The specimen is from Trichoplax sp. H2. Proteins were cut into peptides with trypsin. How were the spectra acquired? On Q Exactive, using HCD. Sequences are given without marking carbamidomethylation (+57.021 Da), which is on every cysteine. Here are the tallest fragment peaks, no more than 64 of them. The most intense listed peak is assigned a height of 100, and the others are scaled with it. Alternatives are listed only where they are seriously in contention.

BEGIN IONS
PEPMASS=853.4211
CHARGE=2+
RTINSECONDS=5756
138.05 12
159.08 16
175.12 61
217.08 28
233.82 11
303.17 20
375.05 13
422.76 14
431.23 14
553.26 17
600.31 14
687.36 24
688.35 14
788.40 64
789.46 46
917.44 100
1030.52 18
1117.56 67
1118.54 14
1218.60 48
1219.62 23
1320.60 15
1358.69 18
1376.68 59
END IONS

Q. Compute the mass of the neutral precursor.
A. It is 1704.828 Da, since (m/z − 1.00728) × 2 gives that value.

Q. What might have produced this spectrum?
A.
#1 TDIGTTSIETQQQQR, probability 99%

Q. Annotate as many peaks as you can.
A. y7 at 917.44, y9 at 1117.56, y6 at 788.40, y1 at 175.12, y12 at 1376.68, y10 at 1218.60, b2 at 217.08, y5 at 687.36, y2 at 303.17, y12-H2O at 1358.69, y8 at 1030.52, int. GT at 159.08, y3 at 431.23

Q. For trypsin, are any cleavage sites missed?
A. Missed sites: 0.

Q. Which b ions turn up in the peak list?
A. b2.

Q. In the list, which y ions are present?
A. y1, y2, y3, y5, y6, y7, y8, y9, y10 and y12.